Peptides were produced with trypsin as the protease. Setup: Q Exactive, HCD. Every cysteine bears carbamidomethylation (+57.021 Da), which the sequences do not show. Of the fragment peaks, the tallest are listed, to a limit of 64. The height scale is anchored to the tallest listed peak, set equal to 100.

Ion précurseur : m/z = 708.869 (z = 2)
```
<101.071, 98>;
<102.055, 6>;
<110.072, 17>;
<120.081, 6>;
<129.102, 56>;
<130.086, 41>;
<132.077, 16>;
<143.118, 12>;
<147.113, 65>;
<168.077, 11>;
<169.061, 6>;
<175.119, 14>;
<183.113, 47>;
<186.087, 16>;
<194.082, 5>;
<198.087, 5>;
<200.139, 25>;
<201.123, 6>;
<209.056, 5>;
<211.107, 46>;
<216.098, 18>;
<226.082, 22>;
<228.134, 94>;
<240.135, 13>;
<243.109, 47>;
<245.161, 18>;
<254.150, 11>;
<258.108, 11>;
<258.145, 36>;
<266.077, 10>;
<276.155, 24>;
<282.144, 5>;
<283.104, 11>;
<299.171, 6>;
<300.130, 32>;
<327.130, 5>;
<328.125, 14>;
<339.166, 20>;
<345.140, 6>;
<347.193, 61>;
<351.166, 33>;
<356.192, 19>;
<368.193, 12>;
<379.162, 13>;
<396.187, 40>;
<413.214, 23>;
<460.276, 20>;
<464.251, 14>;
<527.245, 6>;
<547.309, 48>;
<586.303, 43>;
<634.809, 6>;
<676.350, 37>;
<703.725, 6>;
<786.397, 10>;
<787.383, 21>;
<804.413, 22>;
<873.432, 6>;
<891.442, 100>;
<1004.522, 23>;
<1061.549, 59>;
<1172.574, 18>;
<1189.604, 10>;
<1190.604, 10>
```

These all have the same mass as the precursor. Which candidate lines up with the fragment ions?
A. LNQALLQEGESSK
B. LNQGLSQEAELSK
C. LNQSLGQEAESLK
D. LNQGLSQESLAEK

It's D: LNQGLSQESLAEK.

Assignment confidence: 99%
Interpreted peaks:
y8	891.442
Imm-Q	101.071
b2	228.134
y1	147.113
y3	347.193
y10	1061.549
y1-H2O	129.102
y5	547.309
int(NQ)	243.109
int(LS-H2O)	183.113
b2-NH3	211.107
y11-H2O++	586.303
y1-NH3	130.086
b4-NH3	396.187
y6	676.350
y2-H2O	258.145
int(NQG)	300.130
a2	200.139
y2	276.155
b4	413.214
y9	1004.522
y7	804.413
y7-NH3	787.383
y4	460.276
b3-NH3	339.166
b3	356.192
int(SQ)	216.098
y11-NH3	1172.574
int(QG)	186.087
int(QE)	258.108
y11 13C	1190.604
y7-H2O	786.397
y11	1189.604
int(SQE)	345.140
int(LS)	201.123
y8-H2O	873.432
Imm-E	102.055
int(QGL)	299.171
int(SQ-H2O)	198.087
int(SQE-H2O)	327.130